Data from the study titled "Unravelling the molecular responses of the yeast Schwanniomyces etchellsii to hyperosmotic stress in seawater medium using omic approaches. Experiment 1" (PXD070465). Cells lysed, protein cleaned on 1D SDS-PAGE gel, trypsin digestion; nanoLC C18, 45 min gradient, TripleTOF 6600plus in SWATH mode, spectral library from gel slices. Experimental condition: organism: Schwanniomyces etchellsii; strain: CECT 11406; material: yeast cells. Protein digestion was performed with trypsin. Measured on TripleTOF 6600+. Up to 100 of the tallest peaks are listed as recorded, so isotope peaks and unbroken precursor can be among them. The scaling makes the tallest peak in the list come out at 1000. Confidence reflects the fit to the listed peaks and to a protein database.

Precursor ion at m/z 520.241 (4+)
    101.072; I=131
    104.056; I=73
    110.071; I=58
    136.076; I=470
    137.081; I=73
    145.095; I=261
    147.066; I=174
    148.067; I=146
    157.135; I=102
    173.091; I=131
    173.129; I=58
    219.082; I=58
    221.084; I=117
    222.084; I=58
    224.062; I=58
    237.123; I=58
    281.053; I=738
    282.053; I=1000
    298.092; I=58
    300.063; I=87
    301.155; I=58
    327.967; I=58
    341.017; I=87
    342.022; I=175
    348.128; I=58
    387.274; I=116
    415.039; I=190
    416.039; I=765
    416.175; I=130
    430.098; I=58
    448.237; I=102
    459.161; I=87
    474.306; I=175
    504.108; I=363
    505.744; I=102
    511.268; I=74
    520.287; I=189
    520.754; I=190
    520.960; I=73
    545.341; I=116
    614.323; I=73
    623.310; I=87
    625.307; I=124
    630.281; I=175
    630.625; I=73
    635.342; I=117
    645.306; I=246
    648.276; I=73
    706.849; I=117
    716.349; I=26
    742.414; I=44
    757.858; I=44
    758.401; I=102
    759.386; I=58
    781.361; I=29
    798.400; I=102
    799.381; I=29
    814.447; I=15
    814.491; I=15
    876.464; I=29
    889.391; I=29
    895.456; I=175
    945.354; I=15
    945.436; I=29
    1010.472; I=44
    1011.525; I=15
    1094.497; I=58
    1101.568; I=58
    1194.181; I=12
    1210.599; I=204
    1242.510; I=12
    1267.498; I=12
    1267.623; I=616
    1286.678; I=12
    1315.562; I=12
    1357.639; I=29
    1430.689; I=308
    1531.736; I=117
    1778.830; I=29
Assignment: TAQDMTYGTVDHLHGFER
Estimated confidence: 99%
Mods: none
Formula: C89H132N26O30S
Measured neutral mass: 2076.935 Da
Order not shown by the fragments: T1-A2, T9-V10, H14-R18
Matched peaks:
| m/z | ion |
|---|---|
| 101.072 | imm Q |
| 104.056 | imm M |
| 110.071 | imm H |
| 136.076 | imm Y |
| 137.081 | imm Y 13C |
| 145.095 | a2+ |
| 173.091 | b2+ |
| 301.155 | b3+ |
| 416.175 | b4+ |
| 448.237 | y7++ |
| 505.744 | y8++ |
| 625.307 | y11-H2O++ |
| 645.306 | y5+ |
| 648.276 | b6+ |
| 706.849 | y12-H2O++ |
| 757.858 | y13-NH3++ |
| 758.401 | y6+ |
| 889.391 | y15++ |
| 895.456 | y7+ |
| 1010.472 | y8+ |
| 1210.599 | y10+ |
| 1267.623 | y11+ |
| 1430.689 | y12+ |
| 1531.736 | y13+ |